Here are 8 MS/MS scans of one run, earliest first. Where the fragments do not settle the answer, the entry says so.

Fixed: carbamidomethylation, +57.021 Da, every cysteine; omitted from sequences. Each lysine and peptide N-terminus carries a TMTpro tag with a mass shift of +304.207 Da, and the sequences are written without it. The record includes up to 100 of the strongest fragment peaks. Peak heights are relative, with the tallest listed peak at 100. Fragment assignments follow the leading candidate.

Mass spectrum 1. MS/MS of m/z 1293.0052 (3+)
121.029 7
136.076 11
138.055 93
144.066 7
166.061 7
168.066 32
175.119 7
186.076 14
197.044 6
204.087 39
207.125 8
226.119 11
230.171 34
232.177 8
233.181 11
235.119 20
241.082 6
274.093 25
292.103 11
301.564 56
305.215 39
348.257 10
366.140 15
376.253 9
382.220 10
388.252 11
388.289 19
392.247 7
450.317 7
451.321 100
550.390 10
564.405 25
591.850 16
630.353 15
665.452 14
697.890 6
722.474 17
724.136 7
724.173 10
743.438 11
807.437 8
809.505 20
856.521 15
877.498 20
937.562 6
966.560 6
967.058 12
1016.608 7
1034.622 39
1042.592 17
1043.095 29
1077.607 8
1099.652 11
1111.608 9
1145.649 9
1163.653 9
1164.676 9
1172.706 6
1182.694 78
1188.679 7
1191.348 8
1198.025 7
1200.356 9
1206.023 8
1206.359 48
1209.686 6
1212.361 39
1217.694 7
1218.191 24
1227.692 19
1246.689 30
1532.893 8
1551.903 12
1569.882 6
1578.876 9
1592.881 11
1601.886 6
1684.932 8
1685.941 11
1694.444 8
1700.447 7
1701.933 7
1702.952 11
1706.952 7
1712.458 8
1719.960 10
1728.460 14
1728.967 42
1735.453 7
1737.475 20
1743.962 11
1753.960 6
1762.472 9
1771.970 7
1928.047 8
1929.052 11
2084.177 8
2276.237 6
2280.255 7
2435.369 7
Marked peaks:
- y1, 451.321
- y2, 564.405
- y3, 665.452
- y4, 722.474
- y5, 809.505
- y6, 937.562
- y7, 1034.622
- y13, 1702.952
- y16, 2084.177
- y16^2, 1042.592
- b4, 807.437
- b7, 1163.653
- y7-H2O, 1016.608
- y13-NH3, 1685.941
- y20-H3PO4^2, 1217.694
- b3-CH4SO, 630.353
- b4-CH4SO, 743.438
- b5-CH4SO, 856.521
- b7-CH4SO, 1099.652
- b7-H2O, 1145.649
- b8-H3PO4, 1246.689
- int(PQR), 382.220
- whole tag, 305.215
- y16^2 iso1, 1043.095
- y20-H3PO4^2 iso1, 1218.191
Likeliest peptide: M[+15.9949]NQLLSRT[+79.9663]PALS[+79.9663]PQRPLTTQQPQSGTLK picked at isotope +1
ID confidence: 0.70
Other candidates: M[+15.9949]NQLLSRT[+79.9663]PALS[+79.9663]PQ[+0.9840]RPLTTQQPQSGTLK, 0.10
The extra dalton could be deamidation or an isotope peak.

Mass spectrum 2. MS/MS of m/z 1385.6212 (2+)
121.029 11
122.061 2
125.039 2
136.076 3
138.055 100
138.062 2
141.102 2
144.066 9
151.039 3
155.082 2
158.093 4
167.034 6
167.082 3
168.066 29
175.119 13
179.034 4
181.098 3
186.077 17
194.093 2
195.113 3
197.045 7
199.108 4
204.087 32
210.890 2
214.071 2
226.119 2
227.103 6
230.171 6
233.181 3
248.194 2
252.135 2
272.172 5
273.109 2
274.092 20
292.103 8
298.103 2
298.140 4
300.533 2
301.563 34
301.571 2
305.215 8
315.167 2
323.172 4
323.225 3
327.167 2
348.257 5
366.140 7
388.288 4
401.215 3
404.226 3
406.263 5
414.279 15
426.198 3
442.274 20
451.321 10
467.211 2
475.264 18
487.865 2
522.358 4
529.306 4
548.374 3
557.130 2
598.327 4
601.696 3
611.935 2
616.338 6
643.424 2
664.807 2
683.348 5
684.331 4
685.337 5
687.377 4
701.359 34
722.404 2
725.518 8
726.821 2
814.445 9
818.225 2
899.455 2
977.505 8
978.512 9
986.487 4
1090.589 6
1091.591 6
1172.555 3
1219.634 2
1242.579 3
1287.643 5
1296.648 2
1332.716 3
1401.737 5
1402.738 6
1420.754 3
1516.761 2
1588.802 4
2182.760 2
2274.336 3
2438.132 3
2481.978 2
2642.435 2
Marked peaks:
- y1, 175.119
- y3, 404.226
- y4, 475.264
- y6, 701.359
- y7, 814.445
- y8, 977.505
- y9, 1090.589
- y10, 1219.634
- y11, 1332.716
- b1, 442.274
- b2, 529.306
- b3, 616.338
- b4, 687.377
- y1-NH3, 158.093
- y6-H2O, 683.348
- y6-NH3, 684.331
- y12-H3PO4, 1401.737
- y13-H3PO4, 1516.761
- b3-H2O, 598.327
- b6-H2O, 899.455
- b7-H3PO4, 986.487
- b9-H3PO4, 1172.555
- b11-H3PO4^2, 726.821
- a1, 414.279
- int(PEA), 298.140
- int(PEAQ), 426.198
- immonium Y, 136.076
- whole tag, 305.215
- y6-NH3 iso1, 685.337
- y8 iso1, 978.512
- y9 iso1, 1091.591
- y12-H3PO4 iso1, 1402.738
Likeliest peptide: HSSATES[+79.9663]ADS[+79.9663]IEIYIPEAQTR picked at isotope +1
ID confidence: 0.50
Other candidates: HSSAT[+79.9663]ESADS[+79.9663]IEIYIPEAQTR picked at isotope +1, 0.45
The site of the modification is ambiguous.
Species: Mus musculus

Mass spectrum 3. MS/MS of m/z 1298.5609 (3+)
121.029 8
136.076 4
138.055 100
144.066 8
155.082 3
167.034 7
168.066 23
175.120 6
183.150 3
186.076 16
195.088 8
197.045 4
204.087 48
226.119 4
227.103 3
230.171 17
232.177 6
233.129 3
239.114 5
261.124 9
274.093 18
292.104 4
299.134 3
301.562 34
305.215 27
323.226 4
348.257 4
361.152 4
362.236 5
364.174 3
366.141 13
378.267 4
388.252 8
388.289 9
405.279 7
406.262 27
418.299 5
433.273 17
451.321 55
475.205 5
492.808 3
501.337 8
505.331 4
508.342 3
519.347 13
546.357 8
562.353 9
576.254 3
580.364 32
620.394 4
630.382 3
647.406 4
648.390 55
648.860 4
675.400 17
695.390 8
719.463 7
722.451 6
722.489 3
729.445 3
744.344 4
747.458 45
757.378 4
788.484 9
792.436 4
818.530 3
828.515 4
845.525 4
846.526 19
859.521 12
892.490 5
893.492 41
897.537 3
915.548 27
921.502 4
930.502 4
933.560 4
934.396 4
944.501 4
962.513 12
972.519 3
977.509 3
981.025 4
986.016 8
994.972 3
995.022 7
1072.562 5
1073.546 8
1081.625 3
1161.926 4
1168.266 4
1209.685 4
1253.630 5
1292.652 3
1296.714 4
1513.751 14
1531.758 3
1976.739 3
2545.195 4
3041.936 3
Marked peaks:
- y1, 451.321
- y2, 580.364
- y3, 695.390
- y5, 893.492
- b1, 406.262
- b2, 519.347
- b3, 648.390
- b4, 747.458
- b5, 846.526
- b6, 933.560
- y2-H2O, 562.353
- y6-H3PO4, 962.513
- y8-H3PO4, 1253.630
- y10-H3PO4, 1513.751
- y10-H3PO4^2, 757.378
- b2-H2O, 501.337
- b3-H2O, 630.382
- b4-H2O, 729.445
- b5-H2O, 828.515
- b6-H2O, 915.548
- a1, 378.267
- a3, 620.394
- a4, 719.463
- a5, 818.530
- immonium Y, 136.076
- whole tag, 305.215
Likeliest peptide: TLEVVSPS[+79.9663]QS[+79.9663]VTGSAGHT[+79.9663]PYYQS[+79.9663]PTDEK
ID confidence: 0.45
Other candidates: TLEVVSPS[+79.9663]QSVT[+79.9663]GSAGHT[+79.9663]PYYQS[+79.9663]PTDEK, 0.30; TLEVVSPSQS[+79.9663]VT[+79.9663]GSAGHT[+79.9663]PYYQS[+79.9663]PTDEK, 0.10; TLEVVSPS[+79.9663]QS[+79.9663]VT[+79.9663]GSAGHTPYYQS[+79.9663]PTDEK, 0.05
The site of the modification is ambiguous.
Species: Mus musculus

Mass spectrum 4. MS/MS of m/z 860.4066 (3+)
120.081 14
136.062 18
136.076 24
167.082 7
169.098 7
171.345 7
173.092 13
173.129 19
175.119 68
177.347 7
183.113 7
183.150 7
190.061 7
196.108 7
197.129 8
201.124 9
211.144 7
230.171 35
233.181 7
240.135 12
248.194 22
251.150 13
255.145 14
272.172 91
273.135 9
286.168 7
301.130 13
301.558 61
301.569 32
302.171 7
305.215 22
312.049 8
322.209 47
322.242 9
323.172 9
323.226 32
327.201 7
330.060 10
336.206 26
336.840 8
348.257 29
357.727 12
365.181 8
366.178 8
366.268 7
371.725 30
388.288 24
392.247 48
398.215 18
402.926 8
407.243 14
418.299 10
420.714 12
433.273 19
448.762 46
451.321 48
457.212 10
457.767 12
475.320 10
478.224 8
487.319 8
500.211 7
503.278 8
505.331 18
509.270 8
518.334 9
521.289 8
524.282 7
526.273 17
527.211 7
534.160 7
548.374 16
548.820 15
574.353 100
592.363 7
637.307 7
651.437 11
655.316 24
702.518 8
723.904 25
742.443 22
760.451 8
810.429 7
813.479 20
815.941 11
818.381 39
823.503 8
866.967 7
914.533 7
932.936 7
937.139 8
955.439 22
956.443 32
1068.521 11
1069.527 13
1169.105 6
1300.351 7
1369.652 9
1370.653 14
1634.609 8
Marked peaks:
- y1, 175.119
- y2, 272.172
- y8^2, 527.211
- b1, 392.247
- b2, 505.331
- y2-NH3, 255.145
- y4-H3PO4, 398.215
- y5-H3PO4, 526.273
- y6-H3PO4, 655.316
- y7-H3PO4, 818.381
- y8-H3PO4, 955.439
- y8-H3PO4^2, 478.224
- y9-H3PO4, 1068.521
- y12-H3PO4, 1369.652
- b2-H2O, 487.319
- b3-H3PO4, 574.353
- b5-H3PO4, 742.443
- b6-H3PO4, 813.479
- b7-H3PO4, 914.533
- int(PAA), 240.135
- int(TVT), 302.171
- immonium Y, 136.076
- whole tag, 305.215
- y8-H3PO4 iso1, 956.443
- y9-H3PO4 iso1, 1069.527
- y12-H3PO4 iso1, 1370.653
Likeliest peptide: SLS[+79.9663]PAATVTAELHYEQGS[+79.9663]PR picked at isotope +1
ID confidence: 0.90
Share of listed intensity explained: 40% | Species: Mus musculus

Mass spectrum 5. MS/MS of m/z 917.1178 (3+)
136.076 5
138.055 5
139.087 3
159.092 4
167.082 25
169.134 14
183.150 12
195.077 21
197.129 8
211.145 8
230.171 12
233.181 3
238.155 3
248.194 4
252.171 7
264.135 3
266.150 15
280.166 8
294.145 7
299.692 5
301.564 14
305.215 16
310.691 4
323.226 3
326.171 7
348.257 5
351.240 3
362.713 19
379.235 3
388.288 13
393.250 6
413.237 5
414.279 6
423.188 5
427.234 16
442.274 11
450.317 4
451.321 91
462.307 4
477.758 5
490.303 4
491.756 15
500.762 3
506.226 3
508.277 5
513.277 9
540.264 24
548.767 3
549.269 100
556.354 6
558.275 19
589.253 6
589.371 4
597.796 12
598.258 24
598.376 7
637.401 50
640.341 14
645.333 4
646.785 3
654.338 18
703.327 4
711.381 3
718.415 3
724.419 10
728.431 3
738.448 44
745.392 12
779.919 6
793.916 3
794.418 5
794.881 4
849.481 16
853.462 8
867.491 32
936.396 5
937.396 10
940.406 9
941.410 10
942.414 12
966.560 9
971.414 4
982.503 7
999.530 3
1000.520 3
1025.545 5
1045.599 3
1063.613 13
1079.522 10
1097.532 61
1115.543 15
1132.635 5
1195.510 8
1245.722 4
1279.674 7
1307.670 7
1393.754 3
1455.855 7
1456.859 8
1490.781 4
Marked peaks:
- y1, 451.321
- y2, 637.401
- y3, 738.448
- y4, 867.491
- y5, 966.560
- y6, 1063.613
- b1, 442.274
- b2, 598.376
- b2^2, 299.692
- b7, 1195.510
- b7^2, 598.258
- b8^2, 646.785
- b9^2, 703.327
- y2-NH3^2, 310.691
- y4-H2O, 849.481
- y6-H2O, 1045.599
- y7-H3PO4, 1132.635
- y8-H3PO4, 1245.722
- y10-H3PO4, 1455.855
- y10-H3PO4^2, 728.431
- b4-H3PO4, 724.419
- b4-H3PO4^2, 362.713
- b5-H3PO4, 853.462
- b5-H3PO4^2, 427.234
- b6-H3PO4, 982.503
- b6-H3PO4^2, 491.756
- b7-H3PO4, 1097.532
- b7-H3PO4^2, 549.269
- b7-H2O^2, 589.253
- b8-H3PO4^2, 597.796
- b9-H3PO4, 1307.670
- b9-H3PO4^2, 654.338
- a1, 414.279
- int(PV-CO), 169.134
- int(PL-CO), 183.150
- int(PV), 197.129
- int(PL), 211.145
- int(DPL), 326.171
- immonium W, 159.092
- whole tag, 305.215
- y10-H3PO4 iso1, 1456.859
Likeliest peptide: HRGS[+79.9663]EEDPLLS[+79.9663]PVETWK picked at isotope +1
ID confidence: 0.85
Share of listed intensity explained: 62% | Species: Mus musculus

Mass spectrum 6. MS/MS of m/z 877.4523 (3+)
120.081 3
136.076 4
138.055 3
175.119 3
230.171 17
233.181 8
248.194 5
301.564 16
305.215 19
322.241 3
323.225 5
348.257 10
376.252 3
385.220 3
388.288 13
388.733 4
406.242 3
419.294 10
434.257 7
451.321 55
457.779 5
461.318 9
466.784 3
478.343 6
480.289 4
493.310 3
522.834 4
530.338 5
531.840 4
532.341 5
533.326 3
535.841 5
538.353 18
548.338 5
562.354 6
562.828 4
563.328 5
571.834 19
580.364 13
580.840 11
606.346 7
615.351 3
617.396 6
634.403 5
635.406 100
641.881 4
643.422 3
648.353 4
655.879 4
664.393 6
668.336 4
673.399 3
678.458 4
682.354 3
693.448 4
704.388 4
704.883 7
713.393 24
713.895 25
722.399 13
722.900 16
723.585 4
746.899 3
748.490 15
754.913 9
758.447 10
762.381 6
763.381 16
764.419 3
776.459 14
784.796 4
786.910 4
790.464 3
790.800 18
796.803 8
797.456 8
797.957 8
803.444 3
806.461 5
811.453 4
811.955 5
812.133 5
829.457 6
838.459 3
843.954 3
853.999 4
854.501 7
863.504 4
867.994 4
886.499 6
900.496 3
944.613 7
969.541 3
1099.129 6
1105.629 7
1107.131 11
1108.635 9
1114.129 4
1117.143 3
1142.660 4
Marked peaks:
- y1, 451.321
- y2, 538.353
- y3, 635.406
- y4, 748.490
- b1, 461.318
- y3-H2O, 617.396
- y6-CH4SO, 944.613
- y7-H2O, 1105.629
- b2-H3PO4, 530.338
- b3-H3PO4, 643.422
- b4-H3PO4, 758.447
- b5-H3PO4^2, 457.779
- b7-H3PO4, 1142.660
- b7-H3PO4^2, 571.834
- b10-H3PO4^2, 762.381
- int(LDR), 385.220
- whole tag, 305.215
Likeliest peptide: RS[+79.9663]LDRLDS[+79.9663]VDM[+15.9949]LLPSK picked at isotope +1
ID confidence: 0.98
Share of listed intensity explained: 35% | Species: Mus musculus

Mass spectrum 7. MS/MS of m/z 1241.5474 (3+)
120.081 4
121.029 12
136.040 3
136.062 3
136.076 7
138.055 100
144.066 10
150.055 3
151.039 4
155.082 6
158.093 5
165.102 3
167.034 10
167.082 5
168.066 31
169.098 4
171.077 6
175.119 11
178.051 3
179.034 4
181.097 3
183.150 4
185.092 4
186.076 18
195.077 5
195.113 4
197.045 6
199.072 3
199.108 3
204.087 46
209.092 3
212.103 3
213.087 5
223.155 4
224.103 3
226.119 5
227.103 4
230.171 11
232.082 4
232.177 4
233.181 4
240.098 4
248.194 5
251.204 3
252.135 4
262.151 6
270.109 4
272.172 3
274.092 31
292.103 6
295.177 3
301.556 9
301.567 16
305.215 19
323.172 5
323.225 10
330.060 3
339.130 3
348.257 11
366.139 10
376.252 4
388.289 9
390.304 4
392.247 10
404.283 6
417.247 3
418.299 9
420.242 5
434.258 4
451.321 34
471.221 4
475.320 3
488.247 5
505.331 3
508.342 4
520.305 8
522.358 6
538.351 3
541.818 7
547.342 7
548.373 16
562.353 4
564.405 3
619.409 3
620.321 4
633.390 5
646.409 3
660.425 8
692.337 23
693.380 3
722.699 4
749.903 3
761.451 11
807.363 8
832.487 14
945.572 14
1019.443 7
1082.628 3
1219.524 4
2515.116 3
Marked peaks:
- y1, 175.119
- y2, 262.151
- y4, 488.247
- y6, 692.337
- y7, 807.363
- y9, 1019.443
- y11, 1219.524
- b1, 392.247
- b2, 520.305
- b3, 633.390
- b4, 761.451
- b5, 832.487
- b6, 945.572
- b7, 1082.628
- b7^2, 541.818
- b11^2, 749.903
- y1-NH3, 158.093
- y4-NH3, 471.221
- immonium F, 120.081
- whole tag, 305.215
Likeliest peptide: SQLQALHIGMDS[+79.9663]SSIGS[+79.9663]GPGDAEPDDGFPESR picked at isotope +1
ID confidence: 0.20
Other candidates: SQLQALHIGMDSSS[+79.9663]IGS[+79.9663]GPGDAEPDDGFPESR picked at isotope +1, 0.20; SQLQALHIGMDSS[+79.9663]SIGS[+79.9663]GPGDAEPDDGFPESR picked at isotope +1, 0.20; SQLQALHIGMDS[+79.9663]SS[+79.9663]IGSGPGDAEPDDGFPESR picked at isotope +1, 0.10
The site of the modification is ambiguous.

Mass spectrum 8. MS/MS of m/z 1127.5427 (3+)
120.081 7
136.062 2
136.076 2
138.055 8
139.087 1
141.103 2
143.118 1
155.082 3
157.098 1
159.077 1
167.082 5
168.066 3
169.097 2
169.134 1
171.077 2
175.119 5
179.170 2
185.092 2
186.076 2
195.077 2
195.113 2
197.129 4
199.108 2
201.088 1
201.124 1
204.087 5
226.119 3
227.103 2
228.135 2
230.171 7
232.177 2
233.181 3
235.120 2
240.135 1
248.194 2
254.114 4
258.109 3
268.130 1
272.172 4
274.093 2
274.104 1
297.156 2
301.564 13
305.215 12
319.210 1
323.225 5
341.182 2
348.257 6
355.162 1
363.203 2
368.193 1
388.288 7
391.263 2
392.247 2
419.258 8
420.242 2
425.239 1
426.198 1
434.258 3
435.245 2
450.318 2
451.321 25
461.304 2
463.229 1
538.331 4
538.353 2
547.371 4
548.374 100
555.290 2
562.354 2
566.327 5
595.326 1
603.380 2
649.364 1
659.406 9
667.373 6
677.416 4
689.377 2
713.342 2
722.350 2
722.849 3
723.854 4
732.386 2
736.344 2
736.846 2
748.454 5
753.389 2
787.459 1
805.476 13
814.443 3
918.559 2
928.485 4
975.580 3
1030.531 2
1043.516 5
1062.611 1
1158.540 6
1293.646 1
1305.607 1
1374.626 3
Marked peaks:
- y1, 451.321
- y2, 548.374
- y3, 677.416
- y4, 748.454
- y5, 805.476
- y6, 918.559
- y7, 975.580
- y8, 1062.611
- b1, 419.258
- b2, 566.327
- b3, 667.373
- b4, 814.443
- b5, 928.485
- b6, 1043.516
- b7, 1158.540
- b8, 1305.607
- y3-H2O, 659.406
- y5-H2O, 787.459
- b3-H2O, 649.364
- b9-H3PO4, 1374.626
- a1, 391.263
- a2, 538.331
- int(PS-CO), 157.098
- int(SA), 159.077
- int(PS-H2O), 167.082
- int(PS), 185.092
- int(EP-CO), 199.108
- int(AE), 201.088
- int(LS), 201.124
- int(EP), 227.103
- int(GLG), 228.135
- int(GAE), 258.109
- int(SAD), 274.104
- int(GAEP), 355.162
- immonium F, 120.081
- whole tag, 305.215
Likeliest peptide: NFTFNDDFS[+79.9663]PSSTSSADLSGLGAEPK picked at isotope +1
ID confidence: 0.80

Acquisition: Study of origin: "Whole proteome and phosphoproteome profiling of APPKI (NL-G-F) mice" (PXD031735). The biological material was derived from Mus musculus. The sample: material: brain. Proteins were subjected to digestion with trypsin. Fragmentation by HCD; spectra measured on Q Exactive HF.